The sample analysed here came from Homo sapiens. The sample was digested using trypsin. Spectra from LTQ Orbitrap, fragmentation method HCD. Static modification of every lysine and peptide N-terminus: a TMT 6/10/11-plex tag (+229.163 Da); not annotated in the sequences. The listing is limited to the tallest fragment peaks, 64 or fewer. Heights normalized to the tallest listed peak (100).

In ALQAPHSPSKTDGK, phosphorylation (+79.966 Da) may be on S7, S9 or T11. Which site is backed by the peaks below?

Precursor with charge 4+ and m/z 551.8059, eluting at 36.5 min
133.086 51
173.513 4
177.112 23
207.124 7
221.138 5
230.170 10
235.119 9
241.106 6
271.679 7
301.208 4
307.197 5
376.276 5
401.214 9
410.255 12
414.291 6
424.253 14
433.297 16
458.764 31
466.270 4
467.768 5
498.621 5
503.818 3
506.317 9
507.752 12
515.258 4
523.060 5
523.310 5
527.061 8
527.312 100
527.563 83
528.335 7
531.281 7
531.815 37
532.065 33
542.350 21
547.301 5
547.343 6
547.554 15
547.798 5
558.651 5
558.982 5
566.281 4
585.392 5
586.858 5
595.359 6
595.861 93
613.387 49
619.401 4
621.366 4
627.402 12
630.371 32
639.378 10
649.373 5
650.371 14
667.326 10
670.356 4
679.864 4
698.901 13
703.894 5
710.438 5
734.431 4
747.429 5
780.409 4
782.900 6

The position is S7, as in ALQAPHS(ph)PSKTDGK. What is seen for b7 2+ at 507.752 and y7 2+ at 595.861 fits S7 and does not fit S9. ion(s): b7 2+ at 507.752, y7 2+ at 595.861 and y4 at 649.373 | fits: S7 | does not fit: T11.

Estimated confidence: 0.99
Fragment matches: 527.312 [precursor-H3PO4 4+]; 595.861 [y7 2+]; 527.563 [precursor-H3PO4 4+ 13C]; 613.387 [b4]; 630.371 [y8-H3PO4 2+]; 458.764 [b7-H3PO4 2+]; 542.350 [b3]; 433.297 [y2]; 547.554 [precursor-NH3 4+]; 424.253 [b6 2+]; 698.901 [y9-H3PO4 2+]; 507.752 [b7 2+]; 230.170 [intact tag]; 235.119 [internal PH]; 207.124 [internal PH-CO]; 531.281 [y10 3+]; 414.291 [b2]; 586.858 [y7-H2O 2+]; 649.373 [y4]; 547.301 [precursor-H2O 4+]; 376.276 [y1]; 747.429 [y10-H3PO4 2+]; 710.438 [b5]; 585.392 [a4]; 301.208 [b1]; 670.356 [y8-H2O 2+]; 503.818 [y5 2+]